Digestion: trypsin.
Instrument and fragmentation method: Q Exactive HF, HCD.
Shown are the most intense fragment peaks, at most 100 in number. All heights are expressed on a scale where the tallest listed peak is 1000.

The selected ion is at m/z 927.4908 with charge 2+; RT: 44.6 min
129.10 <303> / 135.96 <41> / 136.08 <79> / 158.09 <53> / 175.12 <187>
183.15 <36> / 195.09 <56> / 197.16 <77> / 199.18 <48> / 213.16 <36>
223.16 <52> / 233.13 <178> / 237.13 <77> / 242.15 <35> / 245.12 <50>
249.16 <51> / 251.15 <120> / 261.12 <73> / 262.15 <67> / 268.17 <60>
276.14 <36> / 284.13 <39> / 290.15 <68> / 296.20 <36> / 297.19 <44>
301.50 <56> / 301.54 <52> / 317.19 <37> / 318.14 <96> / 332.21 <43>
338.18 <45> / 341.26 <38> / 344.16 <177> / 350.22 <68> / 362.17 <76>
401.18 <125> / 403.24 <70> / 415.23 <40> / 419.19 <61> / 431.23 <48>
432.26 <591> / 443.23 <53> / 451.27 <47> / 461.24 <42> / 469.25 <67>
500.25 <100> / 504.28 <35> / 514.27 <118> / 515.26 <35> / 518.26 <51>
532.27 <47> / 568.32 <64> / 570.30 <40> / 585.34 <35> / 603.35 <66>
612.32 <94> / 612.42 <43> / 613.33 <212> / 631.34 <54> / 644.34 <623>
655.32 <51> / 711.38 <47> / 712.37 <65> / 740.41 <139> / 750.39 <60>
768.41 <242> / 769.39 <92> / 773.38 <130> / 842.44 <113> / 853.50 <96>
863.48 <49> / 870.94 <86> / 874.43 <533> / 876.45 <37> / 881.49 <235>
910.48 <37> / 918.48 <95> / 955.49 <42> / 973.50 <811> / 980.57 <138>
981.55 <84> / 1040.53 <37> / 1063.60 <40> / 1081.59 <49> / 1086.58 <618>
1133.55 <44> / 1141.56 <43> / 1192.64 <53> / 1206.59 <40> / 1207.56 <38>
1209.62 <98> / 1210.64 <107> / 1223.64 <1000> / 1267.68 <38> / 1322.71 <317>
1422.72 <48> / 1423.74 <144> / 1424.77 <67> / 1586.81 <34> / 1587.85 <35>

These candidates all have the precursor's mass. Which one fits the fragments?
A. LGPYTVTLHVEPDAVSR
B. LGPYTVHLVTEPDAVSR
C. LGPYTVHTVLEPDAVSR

B (LGPYTVHLVTEPDAVSR). Totals of matched b and y ions: 20 for A, 25 for B and 22 for C.

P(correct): 99%
Explained peaks: 175.12 y1, 262.15 y2, 432.26 y4, 644.34 y6, 773.38 y7, 874.43 y8, 973.50 y9, 1086.58 y10, 1223.64 y11, 612.32 y11++, 1322.71 y12, 1423.74 y13, 712.37 y13++, 1586.81 y14, 842.44 y15++, 870.94 y16++, 268.17 b3, 431.23 b4, 532.27 b5, 631.34 b6, 768.41 b7, 881.49 b8, 980.57 b9, 1210.64 b11, 1422.72 b13, 158.09 y1-NH3, 245.12 y2-NH3, 415.23 y4-NH3, 955.49 y9-H2O, 514.27 b5-H2O, 613.33 b6-H2O, 750.39 b7-H2O, 863.48 b8-H2O, 1063.60 b10-H2O, 1192.64 b11-H2O, 403.24 a4, 504.28 a5, 603.35 a6, 740.41 a7, 853.50 a8, 918.48 precursor-H2O++, 213.16 int. LV, 223.16 int. HL-CO, 233.13 int. PY-CO, 237.13 int. VH, 251.15 int. HL, 261.12 int. PY, 284.13 int. PDA, 318.14 int. GPY, 338.18 int. TVH, 344.16 int. PYT-H2O, 350.22 int. VHL, 362.17 int. PYT, 419.19 int. GPYT, 711.38 int. PYTVHL, 136.08 imm. Y